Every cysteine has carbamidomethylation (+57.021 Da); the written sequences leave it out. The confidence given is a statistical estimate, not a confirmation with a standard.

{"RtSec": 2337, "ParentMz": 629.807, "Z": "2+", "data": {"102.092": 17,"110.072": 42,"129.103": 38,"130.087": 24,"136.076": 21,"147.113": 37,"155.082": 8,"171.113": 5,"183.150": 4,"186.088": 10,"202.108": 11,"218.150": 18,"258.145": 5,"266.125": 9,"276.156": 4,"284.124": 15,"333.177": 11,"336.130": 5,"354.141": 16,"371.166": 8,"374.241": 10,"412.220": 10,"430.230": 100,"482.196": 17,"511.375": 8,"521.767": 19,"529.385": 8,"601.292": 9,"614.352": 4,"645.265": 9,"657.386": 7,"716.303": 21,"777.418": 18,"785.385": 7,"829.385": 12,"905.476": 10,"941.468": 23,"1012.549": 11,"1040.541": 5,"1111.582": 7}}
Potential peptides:
  DTHQYAIPGEK | secure, 99%
Modifications: none; Monoisotopic mass: 1257.5990 Da; Intensity explained: 73%; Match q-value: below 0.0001; Order not shown by the fragments: D1-T2
Labelled peaks:
147.11	y1
276.16	y2
333.18	y3
430.23	y4
614.35	y6
777.42	y7
905.48	y8
521.77	y9^2
354.14	b3
482.20	b4
645.27	b5
716.30	b6
829.39	b7
129.10	y1-18
130.09	y1-17
258.15	y2-18
412.22	y4-18
336.13	b3-18
155.08	PG internal
266.13	HQ internal
284.12	PGE internal
110.07	immonium H
136.08	immonium Y

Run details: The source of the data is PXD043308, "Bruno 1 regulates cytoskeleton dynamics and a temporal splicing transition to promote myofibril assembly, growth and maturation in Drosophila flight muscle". Organism: Drosophila melanogaster. Recorded for this sample: material: flight muscle. The peptides result from digestion with trypsin. The peptide ions were fragmented by HCD; the mass spectrometer was Q Exactive HF.